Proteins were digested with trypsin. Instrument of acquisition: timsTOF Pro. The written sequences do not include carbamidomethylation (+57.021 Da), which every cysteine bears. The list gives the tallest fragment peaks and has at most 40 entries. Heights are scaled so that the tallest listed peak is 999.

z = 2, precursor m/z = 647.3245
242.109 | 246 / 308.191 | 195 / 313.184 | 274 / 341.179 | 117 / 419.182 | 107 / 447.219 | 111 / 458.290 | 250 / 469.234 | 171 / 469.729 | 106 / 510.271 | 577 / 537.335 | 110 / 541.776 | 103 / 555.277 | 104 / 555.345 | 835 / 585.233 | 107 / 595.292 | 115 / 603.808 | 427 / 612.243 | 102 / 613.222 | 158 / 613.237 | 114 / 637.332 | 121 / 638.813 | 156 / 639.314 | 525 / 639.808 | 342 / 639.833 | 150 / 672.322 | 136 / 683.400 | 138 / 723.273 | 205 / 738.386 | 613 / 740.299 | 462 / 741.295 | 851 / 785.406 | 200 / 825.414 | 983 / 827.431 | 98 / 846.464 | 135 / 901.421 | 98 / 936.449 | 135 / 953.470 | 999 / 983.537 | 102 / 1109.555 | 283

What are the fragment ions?
510.271 [y4], 639.314 [y5], 738.386 [y6], 825.414 [y7], 953.470 [y8], 1109.555 [y10], 555.277 [y10²⁺], 603.808 [y11²⁺], 242.109 [b3], 341.179 [b4], 469.234 [b5], 936.449 [y8-NH3], 595.292 [y11-NH3²⁺], 637.332 [b7-H2O], 313.184 [a4], 638.813 [precursor-NH3²⁺]

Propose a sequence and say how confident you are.
  SPGVQSVEPTHR [very high]

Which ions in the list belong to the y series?
y4, y5, y6, y7, y8, y10 and y11.